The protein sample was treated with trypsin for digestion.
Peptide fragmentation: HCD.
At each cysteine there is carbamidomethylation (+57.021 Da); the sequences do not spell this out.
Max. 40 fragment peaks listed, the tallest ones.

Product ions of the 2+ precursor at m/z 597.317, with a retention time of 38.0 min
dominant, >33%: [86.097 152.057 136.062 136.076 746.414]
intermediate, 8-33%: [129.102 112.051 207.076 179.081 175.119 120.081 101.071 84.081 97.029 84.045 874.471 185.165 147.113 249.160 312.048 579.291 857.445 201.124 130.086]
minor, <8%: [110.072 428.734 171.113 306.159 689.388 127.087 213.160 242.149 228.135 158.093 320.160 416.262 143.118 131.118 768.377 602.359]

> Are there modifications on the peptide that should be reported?
Yes, it carries carbamylation on the N-terminus.

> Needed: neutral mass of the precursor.
Neutral mass = 2 × (m/z − 1.00728) = 1192.619 Da.

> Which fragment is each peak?
ion	m/z
y1 +R	175.119
y3 +QL	416.262
y5 +SV	602.359
y6 +S	689.388
y7 +G	746.414
y8 +Q	874.471
b1 +[+43.0058]-Y	207.076
b2 +L	320.160
y1-NH3	158.093
y8-NH3	857.445
y8-H2O++	428.734
a1	179.081
internal VQ	228.135
internal LQ	242.149
Imm-Q-NH3	84.045
Imm-L/I	86.097
Imm-Q	101.071
Imm-Y	136.076

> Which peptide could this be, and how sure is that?
[+43.0058]-YLQGSSVQLR
Confidence in the match: 0.99

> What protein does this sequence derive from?
Vasorin (VASN, Q6EMK4), residues 483 to 492.